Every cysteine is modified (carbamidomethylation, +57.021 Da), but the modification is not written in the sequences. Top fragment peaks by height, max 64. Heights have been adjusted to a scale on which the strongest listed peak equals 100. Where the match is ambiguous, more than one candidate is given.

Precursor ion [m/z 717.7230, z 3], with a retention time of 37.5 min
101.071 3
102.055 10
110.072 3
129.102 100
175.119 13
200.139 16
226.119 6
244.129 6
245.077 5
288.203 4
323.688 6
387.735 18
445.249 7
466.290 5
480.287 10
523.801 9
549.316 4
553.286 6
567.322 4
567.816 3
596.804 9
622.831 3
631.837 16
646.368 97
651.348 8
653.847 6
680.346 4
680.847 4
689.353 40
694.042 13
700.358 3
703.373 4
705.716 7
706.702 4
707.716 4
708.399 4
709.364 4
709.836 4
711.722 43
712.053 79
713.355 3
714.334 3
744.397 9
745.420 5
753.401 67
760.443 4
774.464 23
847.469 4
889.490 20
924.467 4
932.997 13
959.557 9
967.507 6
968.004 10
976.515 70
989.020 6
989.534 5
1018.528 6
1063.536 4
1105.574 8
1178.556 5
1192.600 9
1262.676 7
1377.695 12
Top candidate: AKSSSRKTISSEDKPFNLR
Estimated confidence: 0.99
Intensity explained: 78%; Cleavages seen: 12 of 18; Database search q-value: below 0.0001; Residues whose order the peaks leave open: S4-I9, F16-N17
Fragment matches: 102.055 E immonium | 175.119 y1 | 200.139 b2 | 244.129 int(DK) | 245.077 int(ED) | 288.203 y2 | 323.688 y5++ | 387.735 y6++ | 445.249 y7++ | 480.287 b9++ | 523.801 b10++ | 549.316 y4 | 553.286 y9++ | 567.322 b11++ | 596.804 y10++ | 622.831 b12-H2O++ | 631.837 b12++ | 646.368 y5 | 651.348 y17+++ | 680.346 b13-H2O++ | 680.847 b13-NH3++ | 689.353 b13++ | 694.042 y18+++ | 711.722 parent-H2O+++ | 712.053 parent-NH3+++ | 744.397 b14-H2O++ | 753.401 b14++ | 774.464 y6 | 889.490 y7 | 932.997 y16++ | 959.557 b9 | 967.507 y17-H2O++ | 968.004 y17-NH3++ | 976.515 y17++ | 989.020 b18++ | 1018.528 y8 | 1105.574 y9 | 1192.600 y10 | 1262.676 b12 | 1377.695 b13

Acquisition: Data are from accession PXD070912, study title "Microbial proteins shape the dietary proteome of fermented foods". Sample conditions: material: tempeh; extract: SDS lysate, S-Trap tryptic peptides. Enzyme used for proteolysis: trypsin. Note that the data were acquired on Orbitrap Exploris 480 with HCD fragmentation.